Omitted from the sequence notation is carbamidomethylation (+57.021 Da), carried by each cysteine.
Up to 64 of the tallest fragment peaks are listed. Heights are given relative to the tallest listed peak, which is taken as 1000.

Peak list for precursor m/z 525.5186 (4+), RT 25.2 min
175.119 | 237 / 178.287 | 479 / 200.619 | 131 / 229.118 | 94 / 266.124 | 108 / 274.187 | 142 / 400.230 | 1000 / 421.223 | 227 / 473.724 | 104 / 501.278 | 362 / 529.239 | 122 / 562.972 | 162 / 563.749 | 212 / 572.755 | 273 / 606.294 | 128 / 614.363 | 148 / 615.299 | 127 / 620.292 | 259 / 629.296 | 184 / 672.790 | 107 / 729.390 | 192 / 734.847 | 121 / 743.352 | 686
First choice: KGDAAEGYHQSLIDITPQR [very likely, 90%]
Modifications: none | Chemical formula: C90H143N27O31 | Theoretical neutral mass: 2098.0443 Da | Error: +0.5 ppm | Share of listed intensity explained: 72% | Cleavages seen: 8 of 18 | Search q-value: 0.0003 | Taxon: Escherichia coli | Residues whose order the peaks leave open: K1-G7, Y8-Q10, P17-Q18
Fragment assignments: [(175.119, "y1"), (200.619, "y3++"), (229.118, "int ID"), (266.124, "int HQ"), (400.230, "y3"), (501.278, "y4"), (529.239, "b10++"), (563.749, "b11-H2O++"), (572.755, "b11++"), (614.363, "y5"), (620.292, "b12-H2O++"), (629.296, "b7"), (729.390, "y6"), (743.352, "b14++")]

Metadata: Taxon: Escherichia coli. Recorded for this sample: run type: fraction series; strain: K12; material: affinity pull-down eluate from cell lysate; genotype: SPA-tagged yacL; treatment: anti-FLAG pull-down, bait YacL; extract: sulfo-SDA crosslinked tryptic peptides, peptide size exclusion fraction; fraction: SEC fraction 08. Digestion of the proteins employed trypsin. The measurements were made on Orbitrap Fusion Lumos.